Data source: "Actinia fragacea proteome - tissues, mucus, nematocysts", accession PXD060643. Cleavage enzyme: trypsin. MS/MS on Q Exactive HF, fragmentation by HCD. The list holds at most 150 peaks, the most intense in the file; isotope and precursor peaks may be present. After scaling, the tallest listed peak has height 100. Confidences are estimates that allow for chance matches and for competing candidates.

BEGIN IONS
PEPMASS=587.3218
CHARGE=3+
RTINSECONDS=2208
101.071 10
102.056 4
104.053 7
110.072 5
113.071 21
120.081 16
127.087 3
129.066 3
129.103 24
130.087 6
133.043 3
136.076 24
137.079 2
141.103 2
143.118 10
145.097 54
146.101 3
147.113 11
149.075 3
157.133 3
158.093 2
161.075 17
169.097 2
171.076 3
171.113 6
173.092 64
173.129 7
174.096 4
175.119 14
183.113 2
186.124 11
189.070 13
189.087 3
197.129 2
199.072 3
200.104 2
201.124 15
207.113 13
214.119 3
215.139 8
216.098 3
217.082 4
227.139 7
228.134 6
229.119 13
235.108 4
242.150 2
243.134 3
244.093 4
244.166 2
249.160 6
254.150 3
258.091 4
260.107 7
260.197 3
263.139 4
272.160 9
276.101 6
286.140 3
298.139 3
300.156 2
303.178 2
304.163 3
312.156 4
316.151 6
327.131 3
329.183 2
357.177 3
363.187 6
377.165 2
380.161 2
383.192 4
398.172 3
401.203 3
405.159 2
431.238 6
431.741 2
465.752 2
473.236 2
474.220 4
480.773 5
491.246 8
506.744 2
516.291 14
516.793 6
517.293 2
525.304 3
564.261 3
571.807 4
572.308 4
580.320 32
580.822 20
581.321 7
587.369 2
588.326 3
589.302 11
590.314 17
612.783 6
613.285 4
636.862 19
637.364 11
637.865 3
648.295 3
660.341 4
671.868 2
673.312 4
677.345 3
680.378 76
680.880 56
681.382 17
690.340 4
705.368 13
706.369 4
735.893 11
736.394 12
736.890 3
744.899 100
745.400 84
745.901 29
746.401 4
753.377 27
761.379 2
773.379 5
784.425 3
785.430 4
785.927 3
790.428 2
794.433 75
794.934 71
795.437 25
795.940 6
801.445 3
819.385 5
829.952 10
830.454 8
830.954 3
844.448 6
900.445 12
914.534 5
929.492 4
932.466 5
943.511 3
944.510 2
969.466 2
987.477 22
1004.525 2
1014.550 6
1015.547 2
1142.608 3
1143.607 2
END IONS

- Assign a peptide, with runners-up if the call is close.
  TAVESIQAVRPQASFR
Estimated confidence: confident
Alternatives: none

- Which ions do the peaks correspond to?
  Imm-Q at 101.071, Imm-E at 102.056, Imm-F at 120.081, int. AV-CO at 143.118, a2 at 145.097, a2 13C at 146.101, y1-NH3 at 158.093, int. AV at 171.113, b2 at 173.092, int. SI-CO at 173.129, b2 13C at 174.096, y1 at 175.119, int. SI-H2O at 183.113, int. ES-CO at 189.087, int. ES-H2O at 199.072, int. QA at 200.104, int. SI at 201.124, int. SF-CO at 207.113, int. ES at 217.082, int. VE at 229.119, int. SF at 235.108, int. IQ at 242.150, a3 at 244.166, b3-H2O at 254.150, b3 at 272.160, int. VES-H2O at 298.139, int. AVE at 300.156, int. VES at 316.151, int. SIQ at 329.183, b4-H2O at 383.192, b4 at 401.203, y7++ at 431.238, y7++ 13C at 431.741, y8++ at 480.773, y9++ at 516.291, y9++ 13C at 516.793, y9++ 13C2 at 517.293, y10-NH3++ at 571.807, y10-NH3++ 13C at 572.308, y10++ at 580.320, y10++ 13C at 580.822, y10++ 13C2 at 581.321, y11++ at 636.862, y11++ 13C at 637.364, y11++ 13C2 at 637.865, y12-NH3++ at 671.868, y12++ at 680.378, y12++ 13C at 680.880, y12++ 13C2 at 681.382, y6 at 705.368, y6 13C at 706.369, y13-H2O++ at 735.893, y13-NH3++ at 736.394, y13-NH3++ 13C at 736.890, y13++ at 744.899, y13++ 13C at 745.400, y13++ 13C2 at 745.901, y13++ 13C3 at 746.401, y14-H2O++ at 785.430, y14-H2O++ 13C at 785.927, y14++ at 794.433, y14++ 13C at 794.934, y14++ 13C2 at 795.437, y14++ 13C3 at 795.940, y15++ at 829.952, y15++ 13C at 830.454, y15++ 13C2 at 830.954, y7-NH3 at 844.448, y8-NH3 at 943.511, y8-NH3 13C at 944.510, y9-NH3 at 1014.550, y9-NH3 13C at 1015.547, y10-NH3 at 1142.608, y10-NH3 13C at 1143.607

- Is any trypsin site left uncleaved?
  Missed sites: 0.

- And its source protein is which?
  Myb-like protein X (LOC116293919, A0A6P8HNM3, Actinia tenebrosa), residues 83 to 98.